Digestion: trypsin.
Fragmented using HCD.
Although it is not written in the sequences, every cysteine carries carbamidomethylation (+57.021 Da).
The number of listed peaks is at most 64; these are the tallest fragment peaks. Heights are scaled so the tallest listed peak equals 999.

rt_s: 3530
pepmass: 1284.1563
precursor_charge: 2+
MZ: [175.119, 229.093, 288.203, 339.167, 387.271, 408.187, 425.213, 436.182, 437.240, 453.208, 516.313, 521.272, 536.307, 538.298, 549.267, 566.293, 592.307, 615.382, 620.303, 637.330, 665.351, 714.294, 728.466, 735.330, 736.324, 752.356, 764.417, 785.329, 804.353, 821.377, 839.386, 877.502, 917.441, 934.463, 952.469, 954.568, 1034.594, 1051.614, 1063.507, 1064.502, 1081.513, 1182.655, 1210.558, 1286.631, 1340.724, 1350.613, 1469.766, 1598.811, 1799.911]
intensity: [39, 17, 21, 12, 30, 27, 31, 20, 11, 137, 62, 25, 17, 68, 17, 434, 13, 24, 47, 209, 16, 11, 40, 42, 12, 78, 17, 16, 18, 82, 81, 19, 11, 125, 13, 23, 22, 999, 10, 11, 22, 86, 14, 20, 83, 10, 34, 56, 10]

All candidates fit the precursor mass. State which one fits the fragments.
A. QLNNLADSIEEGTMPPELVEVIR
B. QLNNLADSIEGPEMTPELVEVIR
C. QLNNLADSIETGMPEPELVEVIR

Best fit: A
Matched ions (b and y): 12 for A, 9 for B and 9 for C.

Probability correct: 99%
Explained peaks:
m/z 175.12: y(1)
m/z 229.09: NN internal
m/z 288.20: y(2)
m/z 339.17: b(3)-NH3
m/z 387.27: y(3)
m/z 437.24: PPEL internal
m/z 453.21: b(4)-NH3
m/z 516.31: y(4)
m/z 536.31: PPELV internal
m/z 566.29: b(5)-NH3
m/z 615.38: y(5)
m/z 637.33: b(6)-NH3
m/z 665.35: PPELVE internal
m/z 728.47: y(6)
m/z 752.36: b(7)-NH3
m/z 839.39: b(8)-NH3
m/z 952.47: b(9)-NH3
m/z 954.57: y(8)
m/z 1034.59: y(9)-NH3
m/z 1051.61: y(9)
m/z 1081.51: b(10)-NH3
m/z 1182.66: y(10)
m/z 1210.56: b(11)-NH3
m/z 1340.72: y(12)
m/z 1469.77: y(13)
m/z 1598.81: y(14)